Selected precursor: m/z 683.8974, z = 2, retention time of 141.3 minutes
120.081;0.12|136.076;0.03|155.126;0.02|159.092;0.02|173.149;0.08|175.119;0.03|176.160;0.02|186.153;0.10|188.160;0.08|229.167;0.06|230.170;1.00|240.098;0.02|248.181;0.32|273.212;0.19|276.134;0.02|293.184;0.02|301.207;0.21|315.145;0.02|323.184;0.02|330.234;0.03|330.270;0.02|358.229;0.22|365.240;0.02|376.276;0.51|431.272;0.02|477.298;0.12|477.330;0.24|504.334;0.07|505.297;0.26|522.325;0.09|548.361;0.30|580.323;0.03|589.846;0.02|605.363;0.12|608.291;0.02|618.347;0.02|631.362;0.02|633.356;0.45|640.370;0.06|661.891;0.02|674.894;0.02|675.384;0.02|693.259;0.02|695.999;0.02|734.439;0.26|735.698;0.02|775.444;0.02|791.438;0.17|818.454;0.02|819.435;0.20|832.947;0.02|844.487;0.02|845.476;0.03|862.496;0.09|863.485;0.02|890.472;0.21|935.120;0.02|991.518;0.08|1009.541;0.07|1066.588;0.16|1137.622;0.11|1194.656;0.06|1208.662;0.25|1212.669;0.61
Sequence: (+229.16)-AGFQWATK(+229.16) (99%)
Formula: C59[13C]8H101N13[15N]2O15 | Calculated monoisotopic mass: 1365.7811 Da | Explained intensity: 64% | Bond coverage: 7 of 7 | Source protein: Elongation factor 2 (EEF2, P13639) | Protein's organism: Homo sapiens | Precursor neutral mass: 1365.780 Da | Residues the ladder does not order: none
Fragment assignments: imm(F) 120.08, imm(W) 159.09, intact tag 230.17, a1 273.21, internal FQ 276.13, b1 301.21, internal QW 315.15, a2 330.23, b2 358.23, y1 376.28, a3 477.30, b3 505.30, y3 548.36, a4 605.36, b4 633.36, precursor-18^2 674.89, precursor-17^2 675.38, y4 734.44, a5 791.44, b5 819.44, y5-18 844.49, y5-17 845.48, y5 862.50, b6 890.47, b7 991.52, y7 1066.59

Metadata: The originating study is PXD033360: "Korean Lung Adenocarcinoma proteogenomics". This one is from Homo sapiens. The sample: material: lung tissue; clinical group: never-smoker lung adenocarcinoma without EGFR or ALK alteration; extract: tryptic peptides, high-pH reversed-phase fraction, global proteome; fraction: 23. The proteins were cleaved with trypsin. Instrument: Q Exactive; fragmentation: HCD.